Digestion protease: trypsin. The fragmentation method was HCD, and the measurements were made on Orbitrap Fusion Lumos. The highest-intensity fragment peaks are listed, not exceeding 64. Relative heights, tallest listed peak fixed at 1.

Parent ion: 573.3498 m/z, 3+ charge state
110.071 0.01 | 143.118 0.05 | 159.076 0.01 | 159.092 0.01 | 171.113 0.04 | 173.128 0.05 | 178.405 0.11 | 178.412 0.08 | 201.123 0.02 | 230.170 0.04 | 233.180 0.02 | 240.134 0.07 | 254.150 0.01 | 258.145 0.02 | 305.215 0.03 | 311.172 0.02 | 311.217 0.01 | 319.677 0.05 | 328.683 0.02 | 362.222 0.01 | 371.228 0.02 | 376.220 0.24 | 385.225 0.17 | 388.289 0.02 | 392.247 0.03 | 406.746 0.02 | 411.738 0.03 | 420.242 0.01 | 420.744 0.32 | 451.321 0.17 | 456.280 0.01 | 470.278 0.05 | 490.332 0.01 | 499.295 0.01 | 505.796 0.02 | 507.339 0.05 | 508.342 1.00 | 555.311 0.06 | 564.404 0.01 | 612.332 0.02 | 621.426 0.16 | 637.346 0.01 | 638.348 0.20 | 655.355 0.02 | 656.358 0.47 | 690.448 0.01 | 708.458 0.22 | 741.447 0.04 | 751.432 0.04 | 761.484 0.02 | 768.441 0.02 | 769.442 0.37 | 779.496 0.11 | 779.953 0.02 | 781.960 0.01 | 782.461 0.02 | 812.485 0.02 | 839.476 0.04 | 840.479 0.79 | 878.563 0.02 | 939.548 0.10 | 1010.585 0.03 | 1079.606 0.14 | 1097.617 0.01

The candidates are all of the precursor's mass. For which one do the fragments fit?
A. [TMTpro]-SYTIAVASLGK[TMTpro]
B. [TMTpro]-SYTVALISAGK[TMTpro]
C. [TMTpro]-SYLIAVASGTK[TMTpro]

Candidate A.

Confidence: high, 99%
Peak assignments:
- y1, 451.321
- y2, 508.342
- y3, 621.426
- y3^2+, 311.217
- y4, 708.458
- y5, 779.496
- y6, 878.563
- b1, 392.247
- b2, 555.311
- b3, 656.358
- b4, 769.442
- b5, 840.479
- b6, 939.548
- b7, 1010.585
- b8, 1097.617
- y2-H2O, 490.332
- y4-H2O, 690.448
- y5-H2O, 761.484
- b3-H2O, 638.348
- b4-H2O, 751.432
- b8-H2O, 1079.606
- a4, 741.447
- a5, 812.485
- AV-CO internal, 143.118
- AS internal, 159.076
- AV internal, 171.113
- SL-CO internal, 173.128
- SL internal, 201.123
- VAS-H2O internal, 240.134
- VAS internal, 258.145
- VASL internal, 371.228
- cleaved tag, 305.215